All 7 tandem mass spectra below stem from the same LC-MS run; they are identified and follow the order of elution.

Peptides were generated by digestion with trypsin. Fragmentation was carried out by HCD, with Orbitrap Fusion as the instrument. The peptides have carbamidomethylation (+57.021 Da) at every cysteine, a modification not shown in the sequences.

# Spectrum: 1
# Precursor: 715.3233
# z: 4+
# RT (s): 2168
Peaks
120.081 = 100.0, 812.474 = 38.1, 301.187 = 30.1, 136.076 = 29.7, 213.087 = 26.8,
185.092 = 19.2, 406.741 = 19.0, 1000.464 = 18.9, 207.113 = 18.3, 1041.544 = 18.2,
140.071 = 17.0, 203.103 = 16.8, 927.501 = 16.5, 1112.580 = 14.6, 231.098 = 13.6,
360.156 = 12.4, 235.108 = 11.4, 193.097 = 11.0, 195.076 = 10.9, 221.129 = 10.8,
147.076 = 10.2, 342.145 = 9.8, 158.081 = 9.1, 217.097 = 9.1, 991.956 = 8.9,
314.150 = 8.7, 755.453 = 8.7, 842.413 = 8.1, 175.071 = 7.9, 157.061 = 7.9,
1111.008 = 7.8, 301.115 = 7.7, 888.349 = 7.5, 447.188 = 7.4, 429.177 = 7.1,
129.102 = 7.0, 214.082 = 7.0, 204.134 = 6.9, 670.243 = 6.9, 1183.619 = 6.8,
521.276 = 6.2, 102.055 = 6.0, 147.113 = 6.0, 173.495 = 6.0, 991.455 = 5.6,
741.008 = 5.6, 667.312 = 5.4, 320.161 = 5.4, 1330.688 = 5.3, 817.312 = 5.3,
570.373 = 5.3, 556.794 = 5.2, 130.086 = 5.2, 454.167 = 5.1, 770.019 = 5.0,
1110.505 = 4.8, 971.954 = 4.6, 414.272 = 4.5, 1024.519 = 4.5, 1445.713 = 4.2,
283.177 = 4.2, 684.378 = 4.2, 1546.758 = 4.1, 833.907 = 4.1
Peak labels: 147.113 [y1+] | 204.134 [y2+] | 301.187 [y3+] | 414.272 [y4+] | 570.373 [y5+] | 755.453 [y7+] | 812.474 [y8+] | 406.741 [y8++] | 927.501 [y9+] | 1041.544 [y10+] | 521.276 [y10++] | 1112.580 [y11+] | 556.794 [y11++] | 1183.619 [y12+] | 1330.688 [y13+] | 1445.713 [y14+] | 1546.758 [y15+] | 842.413 [y16++] | 971.954 [y19++] | 1000.464 [y20++] | 667.312 [y20+++] | 1110.505 [y22++] | 231.098 [b2+] | 129.102 [y1-H2O+] | 130.086 [y1-NH3+] | 283.177 [y3-H2O+] | 1024.519 [y10-NH3+] | 833.907 [y16-NH3++] | 991.455 [y20-H2O++] | 991.956 [y20-NH3++] | 213.087 [b2-H2O+] | 360.156 [b3-H2O+] | 447.188 [b4-H2O+] | 102.055 [a1+] | 203.103 [a2+] | 147.076 [internal-SS-CO] | 157.061 [internal-SS-H2O] | 175.071 [internal-SS] | 207.113 [internal-FS-CO] | 217.097 [internal-FS-H2O] | 235.108 [internal-FS] | 301.115 [internal-AND] | 120.081 [Imm-F] | 136.076 [Imm-Y] | 1111.008 [y22++ 13C]
Proposed peptide: ETFSSSGYGGSDHTDFAANDGGQRLPGK
Confidence: almost certain
Close rivals: none
Modifications: none
Calculated mass: 2857.2539 Da
Precursor error: +3.5 ppm
Share of listed intensity explained: 78%
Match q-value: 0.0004

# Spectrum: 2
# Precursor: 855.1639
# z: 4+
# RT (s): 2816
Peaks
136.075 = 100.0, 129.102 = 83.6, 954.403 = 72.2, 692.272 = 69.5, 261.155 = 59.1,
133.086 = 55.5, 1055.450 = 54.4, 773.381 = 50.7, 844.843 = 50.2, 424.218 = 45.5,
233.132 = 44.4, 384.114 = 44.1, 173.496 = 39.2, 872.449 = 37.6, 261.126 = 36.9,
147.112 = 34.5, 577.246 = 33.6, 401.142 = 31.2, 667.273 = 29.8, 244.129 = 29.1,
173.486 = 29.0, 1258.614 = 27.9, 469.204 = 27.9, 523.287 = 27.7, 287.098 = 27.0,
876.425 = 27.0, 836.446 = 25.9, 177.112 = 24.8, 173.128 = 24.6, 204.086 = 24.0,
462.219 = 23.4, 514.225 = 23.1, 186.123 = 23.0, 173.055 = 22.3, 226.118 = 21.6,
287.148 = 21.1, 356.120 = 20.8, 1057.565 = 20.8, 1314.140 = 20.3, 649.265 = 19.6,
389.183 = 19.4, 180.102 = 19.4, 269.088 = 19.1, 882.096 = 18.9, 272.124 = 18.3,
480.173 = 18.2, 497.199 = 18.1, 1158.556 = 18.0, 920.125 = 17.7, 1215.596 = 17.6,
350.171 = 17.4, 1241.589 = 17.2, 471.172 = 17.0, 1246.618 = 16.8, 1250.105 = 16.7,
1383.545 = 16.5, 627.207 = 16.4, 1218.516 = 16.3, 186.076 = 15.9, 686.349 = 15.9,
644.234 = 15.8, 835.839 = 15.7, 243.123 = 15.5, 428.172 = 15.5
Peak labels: 147.112 [y1+] | 261.155 [y2+] | 424.218 [y3+] | 523.287 [y4+] | 686.349 [y5+] | 773.381 [y6+] | 872.449 [y7+] | 1057.565 [y9+] | 1158.556 [y20++] | 1258.614 [y22++] | 882.096 [y23+++] | 173.055 [b2+] | 287.098 [b3+] | 401.142 [b4+] | 514.225 [b5+] | 129.102 [y1-H2O+] | 244.129 [y2-NH3+] | 1250.105 [y22-NH3++] | 269.088 [b3-H2O+] | 384.114 [b4-NH3+] | 497.199 [b5-NH3+] | 644.234 [b6-NH3+] | 350.171 [internal-VSY] | 389.183 [internal-M[Oxidation]IQ] | 136.075 [Imm-Y]
Proposed peptide: DGNNLM[Oxidation]IQSLNADRTSLNEEEGKVSYVYNK
Confidence: almost certain
Close rivals: none
Modifications: oxidation on M6
Calculated mass: 3416.6154 Da
Precursor error: +3.2 ppm
Share of listed intensity explained: 43%
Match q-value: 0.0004

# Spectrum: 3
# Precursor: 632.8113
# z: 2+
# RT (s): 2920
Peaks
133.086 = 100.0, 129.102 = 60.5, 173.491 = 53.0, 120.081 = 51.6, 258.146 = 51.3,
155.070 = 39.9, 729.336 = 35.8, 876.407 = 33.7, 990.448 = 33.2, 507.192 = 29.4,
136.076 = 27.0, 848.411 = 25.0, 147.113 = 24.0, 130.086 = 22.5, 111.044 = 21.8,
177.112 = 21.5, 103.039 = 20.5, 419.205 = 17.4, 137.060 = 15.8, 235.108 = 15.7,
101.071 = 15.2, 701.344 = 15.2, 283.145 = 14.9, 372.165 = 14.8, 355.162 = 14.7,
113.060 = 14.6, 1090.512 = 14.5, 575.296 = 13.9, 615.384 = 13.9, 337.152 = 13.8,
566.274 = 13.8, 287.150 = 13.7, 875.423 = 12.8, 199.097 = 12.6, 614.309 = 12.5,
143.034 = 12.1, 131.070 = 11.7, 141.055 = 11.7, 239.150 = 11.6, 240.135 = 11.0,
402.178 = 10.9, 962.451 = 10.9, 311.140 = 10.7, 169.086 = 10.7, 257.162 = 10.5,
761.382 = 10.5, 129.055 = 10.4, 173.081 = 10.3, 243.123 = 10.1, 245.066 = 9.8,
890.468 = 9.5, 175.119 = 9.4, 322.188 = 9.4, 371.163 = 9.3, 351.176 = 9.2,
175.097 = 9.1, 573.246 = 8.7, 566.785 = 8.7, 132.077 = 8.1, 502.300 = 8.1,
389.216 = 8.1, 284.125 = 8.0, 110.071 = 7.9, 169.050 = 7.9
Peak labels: 147.113 [y1+] | 389.216 [y3+] | 575.296 [y8++] | 419.205 [b3+] | 566.274 [b4+] | 729.336 [b5+] | 876.407 [b6+] | 990.448 [b7+] | 129.102 [y1-H2O+] | 130.086 [y1-NH3+] | 257.162 [y2-H2O+] | 258.146 [y2-NH3+] | 566.785 [y8-NH3++] | 402.178 [b3-NH3+] | 235.108 [a2+] | 701.344 [a5+] | 848.411 [a6+] | 962.451 [a7+] | 614.309 [internal-FRFY] | 101.071 [Imm-Q] | 120.081 [Imm-F] | 136.076 [Imm-Y]
Proposed peptide: DFRFYFNQK
Confidence: highly likely
Close rivals: none
Modifications: none
Calculated mass: 1263.6037 Da
Precursor error: +3.5 ppm
Share of listed intensity explained: 43%
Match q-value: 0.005

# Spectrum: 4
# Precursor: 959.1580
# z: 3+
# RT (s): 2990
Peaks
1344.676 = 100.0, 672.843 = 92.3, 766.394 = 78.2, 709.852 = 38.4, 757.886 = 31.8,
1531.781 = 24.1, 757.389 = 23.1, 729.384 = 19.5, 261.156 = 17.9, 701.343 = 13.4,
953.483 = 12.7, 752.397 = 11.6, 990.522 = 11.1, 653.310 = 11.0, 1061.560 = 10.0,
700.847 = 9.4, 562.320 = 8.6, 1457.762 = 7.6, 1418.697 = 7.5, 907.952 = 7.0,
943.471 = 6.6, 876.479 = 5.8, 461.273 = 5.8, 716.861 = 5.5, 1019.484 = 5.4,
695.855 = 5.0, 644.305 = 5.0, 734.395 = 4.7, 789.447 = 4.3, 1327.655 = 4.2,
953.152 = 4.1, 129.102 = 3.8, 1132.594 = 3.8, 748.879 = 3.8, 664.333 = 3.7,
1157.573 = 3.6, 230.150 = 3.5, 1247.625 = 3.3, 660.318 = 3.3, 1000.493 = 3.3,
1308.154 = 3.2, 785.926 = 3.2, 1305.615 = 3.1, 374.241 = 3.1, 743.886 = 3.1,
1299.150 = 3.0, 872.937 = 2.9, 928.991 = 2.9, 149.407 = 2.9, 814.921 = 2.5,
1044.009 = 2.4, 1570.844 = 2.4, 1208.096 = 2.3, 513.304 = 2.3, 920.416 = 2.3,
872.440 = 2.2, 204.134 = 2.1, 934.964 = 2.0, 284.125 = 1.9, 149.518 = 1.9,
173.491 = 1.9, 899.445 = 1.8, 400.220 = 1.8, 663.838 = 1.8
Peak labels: 204.134 [y2+] | 261.156 [y3+] | 374.241 [y4+] | 461.273 [y5+] | 562.320 [y6+] | 789.447 [y8+] | 876.479 [y9+] | 990.522 [y10+] | 1061.560 [y11+] | 1132.594 [y12+] | 1247.625 [y13+] | 1344.676 [y14+] | 672.843 [y14++] | 1457.762 [y15+] | 729.384 [y15++] | 1570.844 [y16+] | 785.926 [y16++] | 928.991 [y19++] | 230.150 [b2+] | 920.416 [b9+] | 1019.484 [b10+] | 1305.615 [b13+] | 653.310 [b13++] | 1418.697 [b14+] | 709.852 [b14++] | 1531.781 [b15+] | 766.394 [b15++] | 814.921 [b16++] | 872.440 [b17++] | 907.952 [b18++] | 943.471 [b19++] | 1000.493 [b20++] | 1044.009 [b21++] | 1157.573 [b23++] | 1208.096 [b24++] | 1308.154 [b26++] | 129.102 [y1-H2O+] | 1327.655 [y14-NH3+] | 663.838 [y14-H2O++] | 664.333 [y14-NH3++] | 644.305 [b13-H2O++] | 700.847 [b14-H2O++] | 701.343 [b14-NH3++] | 757.389 [b15-H2O++] | 757.886 [b15-NH3++] | 899.445 [b18-NH3++] | 934.964 [b19-NH3++] | 1299.150 [b26-H2O++] | 953.152 [prec-H2O+++] | 953.483 [prec-NH3+++] | 284.125 [internal-PDA] | 400.220 [internal-NTAL] | 872.937 [b17++ 13C]
Proposed peptide: TKNGDSGM[Oxidation]LVNTALLPDAANSNITSIGGK
Confidence: almost certain
Close rivals: none
Modifications: oxidation on M8
Calculated mass: 2874.4393 Da
Precursor error: +4.5 ppm
Share of listed intensity explained: 93%
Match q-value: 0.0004

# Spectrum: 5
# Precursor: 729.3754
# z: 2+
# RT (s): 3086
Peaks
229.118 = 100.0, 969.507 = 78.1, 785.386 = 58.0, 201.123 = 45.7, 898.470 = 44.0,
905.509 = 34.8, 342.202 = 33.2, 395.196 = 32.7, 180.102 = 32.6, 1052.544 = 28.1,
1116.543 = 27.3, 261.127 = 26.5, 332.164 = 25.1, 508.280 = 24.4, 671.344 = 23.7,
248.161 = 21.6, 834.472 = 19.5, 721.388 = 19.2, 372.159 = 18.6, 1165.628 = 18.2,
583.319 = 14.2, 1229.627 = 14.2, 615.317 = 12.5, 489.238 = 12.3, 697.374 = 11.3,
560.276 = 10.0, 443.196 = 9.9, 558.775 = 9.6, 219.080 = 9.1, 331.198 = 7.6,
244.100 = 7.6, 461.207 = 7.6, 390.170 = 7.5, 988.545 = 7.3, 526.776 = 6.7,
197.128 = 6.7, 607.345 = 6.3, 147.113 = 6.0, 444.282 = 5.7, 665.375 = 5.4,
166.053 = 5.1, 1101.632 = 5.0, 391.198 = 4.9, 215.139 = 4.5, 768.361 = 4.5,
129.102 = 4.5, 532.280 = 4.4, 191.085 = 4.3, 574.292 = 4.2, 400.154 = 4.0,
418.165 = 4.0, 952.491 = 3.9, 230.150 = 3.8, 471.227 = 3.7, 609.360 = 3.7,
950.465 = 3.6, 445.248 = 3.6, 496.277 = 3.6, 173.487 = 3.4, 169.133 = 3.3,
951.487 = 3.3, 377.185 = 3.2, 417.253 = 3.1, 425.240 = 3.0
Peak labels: 147.113 [y1+] | 248.161 [y2+] | 395.196 [y3+] | 508.280 [y4+] | 671.344 [y5+] | 785.386 [y6+] | 898.470 [y7+] | 969.507 [y8+] | 1116.543 [y9+] | 558.775 [y9++] | 1229.627 [y10+] | 615.317 [y10++] | 229.118 [b2+] | 342.202 [b3+] | 489.238 [b4+] | 560.276 [b5+] | 950.465 [b8+] | 129.102 [y1-H2O+] | 230.150 [y2-H2O+] | 331.198 [y3-CH4SO+] | 377.185 [y3-H2O+] | 444.282 [y4-CH4SO+] | 607.345 [y5-CH4SO+] | 721.388 [y6-CH4SO+] | 768.361 [y6-NH3+] | 834.472 [y7-CH4SO+] | 905.509 [y8-CH4SO+] | 1052.544 [y9-CH4SO+] | 526.776 [y9-CH4SO++] | 1165.628 [y10-CH4SO+] | 583.319 [y10-CH4SO++] | 425.240 [b4-CH4SO+] | 471.227 [b4-H2O+] | 496.277 [b5-CH4SO+] | 609.360 [b6-CH4SO+] | 201.123 [a2+] | 532.280 [a5+] | 697.374 [prec-CH4SO++] | 191.085 [internal-M[Oxidation]A-CO] | 219.080 [internal-M[Oxidation]A] | 261.127 [internal-LM[Oxidation]] | 332.164 [internal-LM[Oxidation]A] | 372.159 [internal-ELM[Oxidation]-H2O] | 390.170 [internal-ELM[Oxidation]] | 391.198 [internal-LNY] | 445.248 [internal-LM[Oxidation]AL] | 461.207 [internal-ELM[Oxidation]A]
Proposed peptide: VELM[Oxidation]ALNYLM[Oxidation]TK
Confidence: almost certain
Close rivals: none
Modifications: oxidation on M4 and oxidation on M10
Calculated mass: 1456.7306 Da
Precursor error: +3.9 ppm
Share of listed intensity explained: 88%
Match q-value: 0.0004

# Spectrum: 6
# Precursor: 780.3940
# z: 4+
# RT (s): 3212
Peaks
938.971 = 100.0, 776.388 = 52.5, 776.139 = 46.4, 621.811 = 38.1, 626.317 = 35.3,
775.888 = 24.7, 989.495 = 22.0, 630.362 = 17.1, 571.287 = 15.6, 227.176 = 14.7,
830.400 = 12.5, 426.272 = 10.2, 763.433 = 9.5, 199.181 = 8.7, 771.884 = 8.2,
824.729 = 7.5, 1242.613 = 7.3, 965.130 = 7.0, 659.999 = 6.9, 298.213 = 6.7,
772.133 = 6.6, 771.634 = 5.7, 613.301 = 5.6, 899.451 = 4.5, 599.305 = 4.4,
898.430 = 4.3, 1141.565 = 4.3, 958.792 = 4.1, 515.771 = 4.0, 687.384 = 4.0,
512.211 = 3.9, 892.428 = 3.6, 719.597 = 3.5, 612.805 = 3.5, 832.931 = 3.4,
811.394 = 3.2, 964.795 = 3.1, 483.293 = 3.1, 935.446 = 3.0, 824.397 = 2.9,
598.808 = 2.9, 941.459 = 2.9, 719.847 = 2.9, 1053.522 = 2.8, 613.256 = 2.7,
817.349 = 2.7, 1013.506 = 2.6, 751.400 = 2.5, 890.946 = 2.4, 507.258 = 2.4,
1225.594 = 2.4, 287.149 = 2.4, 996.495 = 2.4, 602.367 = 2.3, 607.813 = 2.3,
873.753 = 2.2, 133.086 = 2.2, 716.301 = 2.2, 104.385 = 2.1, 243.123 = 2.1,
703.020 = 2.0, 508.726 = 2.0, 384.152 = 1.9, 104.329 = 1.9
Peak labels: 996.495 [y10+] | 751.400 [y14++] | 832.931 [y15++] | 938.971 [y17++] | 626.317 [y17+++] | 989.495 [y18++] | 659.999 [y18+++] | 1053.522 [y19++] | 811.394 [y22+++] | 830.400 [y23+++] | 898.430 [y25+++] | 964.795 [y27+++] | 227.176 [b2+] | 298.213 [b3+] | 426.272 [b4+] | 483.293 [b5+] | 630.362 [b6+] | 687.384 [b7+] | 1013.506 [b10+] | 1141.565 [b11+] | 1242.613 [b12+] | 1225.594 [b12-NH3+] | 199.181 [a2+] | 602.367 [a6+] | 775.888 [prec-H2O++++] | 776.139 [prec-NH3++++] | 384.152 [internal-GPDN] | 776.388 [prec-NH3++++ 13C] | 965.130 [y27+++ 13C]
Proposed peptide: ILAQGFGPDNQTPDYTYLKGDITAAYSAK
Confidence: highly likely
Close rivals: none
Modifications: none
Calculated mass: 3117.5295 Da
Precursor error: +5.6 ppm
Share of listed intensity explained: 70%
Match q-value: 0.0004

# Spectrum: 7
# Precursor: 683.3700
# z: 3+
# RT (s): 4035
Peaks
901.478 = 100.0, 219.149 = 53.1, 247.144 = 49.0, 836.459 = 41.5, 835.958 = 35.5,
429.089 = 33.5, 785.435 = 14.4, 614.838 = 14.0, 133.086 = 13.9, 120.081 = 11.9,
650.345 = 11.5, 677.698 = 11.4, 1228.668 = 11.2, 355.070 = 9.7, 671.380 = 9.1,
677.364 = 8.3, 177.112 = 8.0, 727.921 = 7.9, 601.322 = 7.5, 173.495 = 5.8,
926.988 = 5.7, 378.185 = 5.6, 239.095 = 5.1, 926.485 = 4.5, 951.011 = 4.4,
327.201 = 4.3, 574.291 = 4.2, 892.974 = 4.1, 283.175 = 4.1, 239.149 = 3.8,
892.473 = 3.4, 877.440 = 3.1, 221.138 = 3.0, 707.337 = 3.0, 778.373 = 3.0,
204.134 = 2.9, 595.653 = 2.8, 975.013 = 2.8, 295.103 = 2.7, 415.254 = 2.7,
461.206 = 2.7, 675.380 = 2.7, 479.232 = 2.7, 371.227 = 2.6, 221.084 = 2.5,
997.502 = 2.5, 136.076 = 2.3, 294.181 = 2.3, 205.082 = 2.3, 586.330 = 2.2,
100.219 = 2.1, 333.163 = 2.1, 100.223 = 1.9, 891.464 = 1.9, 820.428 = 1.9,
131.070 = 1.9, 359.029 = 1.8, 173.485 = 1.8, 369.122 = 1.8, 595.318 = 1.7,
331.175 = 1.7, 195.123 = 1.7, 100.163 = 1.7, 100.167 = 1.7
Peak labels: 204.134 [y2+] | 1228.668 [y11+] | 614.838 [y11++] | 671.380 [y12++] | 727.921 [y13++] | 785.435 [y14++] | 835.958 [y15++] | 901.478 [y16++] | 601.322 [y16+++] | 951.011 [y17++] | 247.144 [b2+] | 378.185 [b3+] | 479.232 [b4+] | 707.337 [b6+] | 820.428 [b7+] | 892.473 [y16-H2O++] | 892.974 [y16-NH3++] | 219.149 [a2+] | 677.364 [prec-H2O+++] | 677.698 [prec-NH3+++] | 461.206 [internal-MTDL] | 120.081 [Imm-F] | 836.459 [y15++ 13C]
Proposed peptide: FVMTDLLPGTWQVLKDGK
Confidence: highly likely
Close rivals: none
Modifications: none
Calculated mass: 2047.0812 Da
Precursor error: +3.4 ppm
Share of listed intensity explained: 70%
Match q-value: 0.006